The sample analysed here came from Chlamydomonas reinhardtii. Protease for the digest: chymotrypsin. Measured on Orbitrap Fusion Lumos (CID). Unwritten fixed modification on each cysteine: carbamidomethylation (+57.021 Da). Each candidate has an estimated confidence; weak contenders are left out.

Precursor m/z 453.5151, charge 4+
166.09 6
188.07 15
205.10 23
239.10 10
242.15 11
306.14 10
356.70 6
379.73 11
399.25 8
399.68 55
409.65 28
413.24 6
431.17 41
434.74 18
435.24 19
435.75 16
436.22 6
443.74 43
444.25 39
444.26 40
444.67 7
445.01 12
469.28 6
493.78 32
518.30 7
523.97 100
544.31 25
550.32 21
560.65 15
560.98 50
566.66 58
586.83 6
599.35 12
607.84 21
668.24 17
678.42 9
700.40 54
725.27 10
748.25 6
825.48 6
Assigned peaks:
mz,ion
242.15,b2
356.70,b6++
379.73,y7++
413.24,b7++
444.25,y8++
469.28,b4
493.78,y9++
518.30,b9-H2O++
523.97,y14+++
560.65,b15+++
566.66,y15+++
607.84,y11++
825.48,b7
Best candidate: LQNLKDLVEAERAAKL [99%]
Modifications: none
Elemental formula: C79H139N23O25
Monoisotopic mass: 1810.0312 Da
Error: +0.0 ppm
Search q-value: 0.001
Observed mass: 1810.031 Da
Order not shown by the fragments: N3-L4, A10-K15